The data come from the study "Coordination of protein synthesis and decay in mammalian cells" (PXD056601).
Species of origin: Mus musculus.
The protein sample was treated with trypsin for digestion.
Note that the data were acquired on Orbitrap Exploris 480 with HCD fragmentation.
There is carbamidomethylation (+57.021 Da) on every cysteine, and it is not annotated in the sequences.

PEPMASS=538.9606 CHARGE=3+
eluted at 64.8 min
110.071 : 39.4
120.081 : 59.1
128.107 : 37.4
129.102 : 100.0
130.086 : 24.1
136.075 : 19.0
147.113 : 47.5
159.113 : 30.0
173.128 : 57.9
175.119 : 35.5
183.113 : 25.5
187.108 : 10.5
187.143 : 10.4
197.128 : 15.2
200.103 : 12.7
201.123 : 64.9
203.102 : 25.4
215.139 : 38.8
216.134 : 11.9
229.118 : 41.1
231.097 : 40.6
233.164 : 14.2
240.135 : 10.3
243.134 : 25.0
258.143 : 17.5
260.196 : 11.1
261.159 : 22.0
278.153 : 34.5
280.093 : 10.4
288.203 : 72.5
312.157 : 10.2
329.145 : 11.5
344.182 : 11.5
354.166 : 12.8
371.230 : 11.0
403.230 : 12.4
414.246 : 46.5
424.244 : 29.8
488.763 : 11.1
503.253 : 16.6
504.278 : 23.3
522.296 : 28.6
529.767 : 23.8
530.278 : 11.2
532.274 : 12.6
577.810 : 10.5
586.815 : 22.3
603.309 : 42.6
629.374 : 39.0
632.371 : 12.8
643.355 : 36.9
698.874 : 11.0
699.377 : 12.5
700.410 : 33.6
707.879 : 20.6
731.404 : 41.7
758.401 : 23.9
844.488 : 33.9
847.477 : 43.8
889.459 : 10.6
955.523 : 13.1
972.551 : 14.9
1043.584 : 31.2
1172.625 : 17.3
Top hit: VTELEAQLKAEQQK
Estimated probability: 99%
Not ruled out: none in contention
Modifications: none | Monoisotopic mass: 1613.8625 Da | Cleavages seen: 12 of 13 | Taxon: Mus musculus | Order taken from the database: none
Peak identities: 129.102: y1-H2O; 201.123: b2; 173.128: a2; 147.113: y1; 603.309: y5; 731.404: y6; 643.355: y11++; 844.488: y7; 1043.584: y9; 522.296: y9++; 183.113: b2-H2O; 130.086: y1-NH3; 758.401: y13++; 586.815: y10++; 707.879: y12++; 258.143: y2-NH3; 1172.625: y10; 972.551: y8; 955.523: y8-NH3; 532.274: y4; 699.377: y12-H2O++ 13C; 403.230: y3; 329.145: int. EAQ; 344.182: int. TEL; 698.874: y12-H2O++; 577.810: y10-H2O++; 312.157: b3-H2O